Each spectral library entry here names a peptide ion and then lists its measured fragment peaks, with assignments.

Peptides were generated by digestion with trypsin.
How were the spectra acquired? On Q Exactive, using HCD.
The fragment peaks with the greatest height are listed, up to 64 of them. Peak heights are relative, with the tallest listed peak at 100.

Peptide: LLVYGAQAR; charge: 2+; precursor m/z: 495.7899
- 877.477  4 [y(8)]
- 788.446  2
- 764.400  52 [y(7)]
- 762.360  4
- 761.375  4
- 717.401  2
- 687.844  5
- 687.348  2
- 665.333  57 [y(6)]
- 658.376  5
- 655.845  4
- 631.305  7
- 630.802  4
- 630.309  3
- 604.340  3
- 599.302  8
- 566.282  2
- 559.316  7
- 516.235  2
- 502.271  35 [y(5)]
- 445.249  4 [y(4)]
- 408.223  2
- 393.741  2
- 359.201  2
- 326.242  8 [b(3)]
- 302.147  2
- 263.137  4 [VY internal]
- 244.164  6
- 237.122  2
- 235.143  9 [VY-CO internal]
- 232.139  2
- 229.116  2
- 227.174  61 [b(2)]
- 201.122  13
- 199.180  73 [a(2)]
- 185.164  4
- 183.112  2
- 181.096  2
- 175.118  11 [y(1)]
- 173.128  9
- 157.097  4
- 155.081  4
- 147.112  6
- 143.117  2
- 136.075  10 [imm(Y)]
- 130.086  2
- 129.102  20
- 127.086  4
- 120.080  11
- 110.071  5
- 102.055  6
- 101.071  8 [imm(Q)]
- 96.777  4
- 96.770  3
- 86.101  2
- 86.097  100 [imm(L/I)]
- 86.091  2
- 84.934  2
- 84.081  6
- 84.045  12 [imm(Q-NH3)]
- 74.060  5
- 73.926  2
- 72.081  26 [imm(V)]
- 70.066  12
Estimated confidence: very strong

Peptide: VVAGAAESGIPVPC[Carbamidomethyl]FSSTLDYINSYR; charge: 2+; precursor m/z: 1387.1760
- 2306.104  3
- 2177.033  5 [y(19) isotope]
- 2176.037  4 [y(19)]
- 2089.997  6 [y(18) isotope]
- 2089.006  4 [y(18)]
- 2032.970  3
- 1919.893  100 [y(16) isotope]
- 1918.903  66 [y(16)]
- 1901.880  3 [y(16)-NH3]
- 1723.772  49 [y(14) isotope]
- 1722.774  39 [y(14)]
- 1705.760  2 [y(14)-NH3]
- 1465.695  3 [y(12)]
- 1407.745  5
- 1318.626  4 [y(11)]
- 1231.595  3 [y(10)]
- 1144.565  2 [y(9)]
- 1051.573  4 [b(12)]
- 978.462  3
- 960.453  4
- 952.509  2 [b(11)]
- 930.427  4 [y(7)]
- 862.391  6 [y(14)++ isotope]
- 861.889  5 [y(14)++]
- 855.453  22 [b(10)]
- 837.442  6 [b(10)-H2O]
- 827.461  6 [a(10)]
- 815.401  12 [y(6)]
- 784.417  4
- 766.387  2
- 756.385  13
- 742.370  17 [b(9)]
- 738.376  3
- 728.395  2
- 726.409  2
- 724.359  8 [b(9)-H2O]
- 685.348  6 [b(8)]
- 673.321  3
- 667.335  3 [b(8)-H2O]
- 657.315  7
- 652.340  4 [y(5)]
- 643.301  4
- 639.304  2
- 629.322  4
- 598.317  7 [b(7)]
- 595.315  3
- 586.279  4
- 568.266  3
- 544.232  2
- 539.254  8 [y(4)]
- 524.279  2
- 499.249  5
- 469.276  5 [b(6)]
- 425.210  3 [y(3)]
- 400.180  4
- 398.241  4 [b(5)]
- 370.206  4
- 299.170  4 [VAGA internal]
- 213.438  2
- 213.327  5
- 213.303  2
- 213.215  3
- 191.534  2
- 191.423  2
Estimated confidence: very strong

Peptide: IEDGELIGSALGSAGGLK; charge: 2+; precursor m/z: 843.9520
- 1444.761  10 [y(16)]
- 1347.677  4
- 1329.731  5 [y(15)]
- 1301.693  4
- 1248.607  7
- 1200.625  5
- 1147.563  4
- 1143.671  19 [y(13)]
- 1113.600  18
- 1073.052  4
- 1030.585  42 [y(12)]
- 978.450  4
- 964.542  9
- 963.539  6
- 944.994  16
- 917.500  100 [y(11)]
- 899.497  4 [y(11)-H2O]
- 871.410  4
- 870.904  4
- 860.482  16 [y(10)]
- 835.895  4
- 835.407  7
- 834.910  4
- 773.452  10 [y(9)]
- 770.397  6 [b(7)]
- 758.380  7
- 702.413  12 [y(8)]
- 675.339  4
- 673.316  6
- 657.305  25 [b(6)]
- 639.294  6 [b(6)-H2O]
- 629.312  9 [a(6)]
- 612.287  7
- 589.328  19 [y(7)]
- 559.314  4
- 544.222  20 [b(5)]
- 532.312  5 [y(6)]
- 528.265  9
- 526.209  10 [b(5)-H2O]
- 516.230  6 [a(5)]
- 445.276  4 [y(5)]
- 431.139  7 [EDGE internal]
- 415.180  18 [b(4)]
- 413.240  4 [GELI internal]
- 413.129  5
- 374.239  5 [y(4)]
- 358.159  7 [b(3)]
- 341.217  6
- 302.097  12 [EDG internal]
- 300.154  9 [GEL internal]
- 277.117  15
- 256.091  3
- 249.122  7
- 243.133  13 [b(2)]
- 232.139  12
- 215.138  12 [a(2)]
- 197.128  4
- 187.071  3 [GE internal]
- 175.118  9
- 159.091  4
- 147.112  5 [y(1)]
- 136.075  11
- 129.102  5 [y(1)-H2O]
- 120.081  12
Estimated confidence: very strong

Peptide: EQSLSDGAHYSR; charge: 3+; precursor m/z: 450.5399
- 963.423  3
- 892.387  30 [y(8)]
- 805.351  12 [y(7)]
- 785.430  13
- 691.326  7
- 690.332  18 [y(6)]
- 688.364  8
- 671.363  3
- 619.298  23
- 605.319  3
- 588.307  3
- 583.776  7
- 575.270  3
- 562.270  22 [y(4)]
- 546.753  28 [y(10)++]
- 538.762  3
- 537.746  9 [y(10)-H2O++]
- 504.273  3
- 503.239  18 [y(9)++]
- 468.179  3
- 446.696  100 [y(8)++]
- 437.691  15 [y(8)-H2O++]
- 432.855  3
- 425.215  20 [y(3)]
- 403.181  26 [y(7)++]
- 394.210  5
- 377.180  3
- 349.680  3
- 345.668  40 [y(6)++]
- 327.129  14 [b(3)-H2O]
- 310.103  5
- 309.117  6
- 281.639  21 [y(4)++]
- 275.172  3
- 262.150  7 [y(2)]
- 260.086  6 [SDG internal]
- 258.144  6
- 258.106  6 [b(2)]
- 257.160  3
- 247.107  3
- 241.079  3 [b(2)-NH3]
- 240.096  34 [b(2)-H2O]
- 223.070  7
- 212.102  16
- 201.122  23 [SL internal]
- 195.076  10
- 185.127  12
- 175.118  14 [y(1)]
- 173.128  53 [SL-CO internal]
- 157.132  17
- 155.081  6
- 147.112  11
- 147.076  5
- 143.117  6
- 136.075  8 [imm(Y)]
- 130.086  8
- 129.102  16
- 129.065  44 [GA internal]
- 120.081  11
- 110.071  19 [imm(H)]
- 102.055  11 [a(1)]
- 101.071  9 [imm(Q)]
- 96.776  10
- 96.769  3
Estimated confidence: very strong